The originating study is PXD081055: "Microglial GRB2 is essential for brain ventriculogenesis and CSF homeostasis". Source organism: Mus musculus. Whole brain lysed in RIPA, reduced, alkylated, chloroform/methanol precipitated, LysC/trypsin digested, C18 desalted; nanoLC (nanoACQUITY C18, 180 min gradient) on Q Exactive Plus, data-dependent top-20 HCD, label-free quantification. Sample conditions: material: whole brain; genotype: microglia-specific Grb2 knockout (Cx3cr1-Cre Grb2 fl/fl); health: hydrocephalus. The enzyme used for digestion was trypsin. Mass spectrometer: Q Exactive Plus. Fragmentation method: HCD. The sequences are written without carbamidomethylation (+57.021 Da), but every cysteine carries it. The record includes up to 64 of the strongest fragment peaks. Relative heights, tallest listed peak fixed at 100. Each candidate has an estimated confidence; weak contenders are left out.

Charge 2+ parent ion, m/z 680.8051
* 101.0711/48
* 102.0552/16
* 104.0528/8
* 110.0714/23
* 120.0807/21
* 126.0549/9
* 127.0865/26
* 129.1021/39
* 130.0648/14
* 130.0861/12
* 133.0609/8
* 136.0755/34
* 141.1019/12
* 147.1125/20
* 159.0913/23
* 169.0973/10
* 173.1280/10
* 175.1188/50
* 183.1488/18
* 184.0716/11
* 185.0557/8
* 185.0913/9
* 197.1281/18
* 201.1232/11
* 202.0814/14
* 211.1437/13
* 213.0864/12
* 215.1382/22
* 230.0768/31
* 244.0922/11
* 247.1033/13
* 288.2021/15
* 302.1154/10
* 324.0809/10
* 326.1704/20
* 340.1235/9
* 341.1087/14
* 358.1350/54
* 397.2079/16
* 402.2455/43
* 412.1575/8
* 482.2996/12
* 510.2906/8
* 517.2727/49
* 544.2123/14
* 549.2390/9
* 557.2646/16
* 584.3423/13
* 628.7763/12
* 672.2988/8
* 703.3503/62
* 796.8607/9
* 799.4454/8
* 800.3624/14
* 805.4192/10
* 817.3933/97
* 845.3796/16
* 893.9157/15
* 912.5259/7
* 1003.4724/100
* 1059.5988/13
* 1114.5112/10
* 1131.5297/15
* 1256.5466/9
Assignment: NDQWNWDNIR
ID confidence: very strong, 99%
Molecular formula: C59H81N19O19; Theoretical neutral mass: 1359.5956 Da; Mass error: +0.0 ppm; Share of listed intensity explained: 54%; Precursor neutral mass: 1359.596 Da; Residues the ladder does not order: N1-D2
Matched peaks: 101.0711 (immonium Q), 159.0913 (immonium W), 175.1188 (y1), 202.0814 (a2), 230.0768 (b2), 244.0922 (internal-DQ), 288.2021 (y2), 302.1154 (internal-WD), 340.1235 (b3-H2O), 341.1087 (b3-NH3), 358.1350 (b3), 402.2455 (y3), 517.2727 (y4), 544.2123 (b4), 557.2646 (y8-H2O++), 703.3503 (y5), 800.3624 (y6-NH3), 817.3933 (y6), 1003.4724 (y7), 1114.5112 (y8-NH3), 1131.5297 (y8)